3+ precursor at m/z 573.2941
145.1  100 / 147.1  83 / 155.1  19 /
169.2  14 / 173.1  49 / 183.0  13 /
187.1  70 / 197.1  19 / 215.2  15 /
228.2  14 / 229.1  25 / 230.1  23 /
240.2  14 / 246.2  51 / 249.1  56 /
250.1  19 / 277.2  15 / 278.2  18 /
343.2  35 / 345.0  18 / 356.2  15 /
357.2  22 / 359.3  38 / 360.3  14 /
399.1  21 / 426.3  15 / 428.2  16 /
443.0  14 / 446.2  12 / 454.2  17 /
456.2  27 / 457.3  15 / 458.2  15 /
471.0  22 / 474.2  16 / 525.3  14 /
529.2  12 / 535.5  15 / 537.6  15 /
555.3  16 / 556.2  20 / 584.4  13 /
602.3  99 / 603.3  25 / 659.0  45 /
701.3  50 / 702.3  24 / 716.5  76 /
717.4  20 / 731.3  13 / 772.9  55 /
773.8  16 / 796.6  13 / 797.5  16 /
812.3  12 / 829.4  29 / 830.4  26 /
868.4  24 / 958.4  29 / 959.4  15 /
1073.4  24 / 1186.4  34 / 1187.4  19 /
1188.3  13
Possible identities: {"ATLDNDEEKVGADIVK as its M+1 isotope": 0.90, "RADFLLKDEVY[+79.9663]IR": 0.05}
Bonds covered: 11 of 15 | Precursor neutral mass: 1716.860 Da (M+1 peak)
Annotated peaks, taking the likeliest candidate: 145.1 a2, 147.1 y1, 155.1 b2-H2O, 173.1 b2, 228.2 y2-H2O, 229.1 y2-NH3, 246.2 y2, 359.3 y3, 474.2 y4, 535.5 y10-H2O++, 602.3 y6, 603.3 y6 13C, 659.0 y12++, 701.3 y7, 702.3 y7 13C, 716.5 y13++, 731.3 a7, 772.9 y14++, 829.4 y8, 958.4 y9, 959.4 y9 13C

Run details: organism=Arabidopsis thaliana. The sample: material: seedlings; medium: half-strength Murashige and Skoog agar with 1% sucrose; setting: 12 h light:12 h dark, 22 °C; treatment: RVE8-HFC bait; genotype: RVE8p::RVE8-HFC in rve8-1 mutant; time: ZT9. Mass spectrometer: Orbitrap Fusion Lumos. Fragments were measured at unit resolution, so match them within 0.5 m/z.